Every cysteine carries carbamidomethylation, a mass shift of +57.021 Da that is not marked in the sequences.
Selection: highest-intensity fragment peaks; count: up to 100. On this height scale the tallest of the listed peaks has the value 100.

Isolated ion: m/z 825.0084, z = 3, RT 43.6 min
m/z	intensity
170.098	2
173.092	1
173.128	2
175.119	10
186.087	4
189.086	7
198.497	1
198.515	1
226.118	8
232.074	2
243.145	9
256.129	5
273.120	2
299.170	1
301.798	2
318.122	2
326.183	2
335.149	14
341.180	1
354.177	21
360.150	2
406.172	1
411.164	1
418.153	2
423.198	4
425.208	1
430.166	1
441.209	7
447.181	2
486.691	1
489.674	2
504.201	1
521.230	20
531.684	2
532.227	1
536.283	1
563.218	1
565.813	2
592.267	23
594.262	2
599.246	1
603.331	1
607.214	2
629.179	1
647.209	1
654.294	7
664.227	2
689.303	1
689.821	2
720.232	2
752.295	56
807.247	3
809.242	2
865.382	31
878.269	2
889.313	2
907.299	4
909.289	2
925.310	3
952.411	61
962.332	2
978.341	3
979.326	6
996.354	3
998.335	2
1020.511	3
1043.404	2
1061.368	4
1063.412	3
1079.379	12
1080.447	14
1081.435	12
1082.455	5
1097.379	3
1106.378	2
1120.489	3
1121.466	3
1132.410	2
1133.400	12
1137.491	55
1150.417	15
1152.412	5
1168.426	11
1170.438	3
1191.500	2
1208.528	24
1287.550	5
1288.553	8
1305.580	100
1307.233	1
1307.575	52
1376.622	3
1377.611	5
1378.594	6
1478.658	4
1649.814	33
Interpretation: TSGNSCGCTATAPAGQSLCAWCR
Match confidence: 0.99
Formula: C96H153N33O36S4 | Theoretical neutral mass: 2472.0039 Da | Matched intensity: 69% | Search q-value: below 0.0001 | Protein: Uncharacterized protein (SMACR_02331, A0A8S8ZZV8) | Neutral mass: 2472.003 Da | Order not shown by the fragments: T1-S2, G3-N4, C8-T9, G15-Q16
Labelled peaks: internal-TA (173.09) | y1 (175.12) | internal-GQ (186.09) | b2 (189.09) | internal-PAG (226.12) | internal-CA (232.07) | internal-GQS (273.12) | y2-NH3 (318.12) | y2 (335.15) | internal-ATAP (341.18) | internal-PAGQ (354.18) | b4 (360.15) | internal-CAW (418.15) | internal-PAGQS (441.21) | b5 (447.18) | y3-NH3 (504.20) | y3 (521.23) | y8-NH3^2 (532.23) | y4 (592.27) | b6 (607.21) | b7-NH3 (647.21) | b7 (664.23) | y5 (752.30) | b8-NH3 (807.25) | y6 (865.38) | b9-H2O (907.30) | b9 (925.31) | y7 (952.41) | b10-H2O (978.34) | b10-NH3 (979.33) | b10 (996.35) | b11-H2O (1079.38) | b11 (1097.38) | y9 (1137.49) | b12-H2O (1150.42) | b12 (1168.43) | y10-NH3 (1191.50) | y10 (1208.53) | y11-H2O (1287.55) | y11-NH3 (1288.55) | y11 (1305.58) | y12 (1376.62)

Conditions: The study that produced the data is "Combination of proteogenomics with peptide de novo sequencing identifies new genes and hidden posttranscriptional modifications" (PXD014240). The sample was obtained from Sordaria macrospora. Recorded for this sample: strain: R19027 (wild type); genotype: wild type; genome: PRJNA391581; material: mycelium; time: 7 days; medium: BMM liquid medium; method: trypsin digestion, pH 8. The sample was digested using trypsin.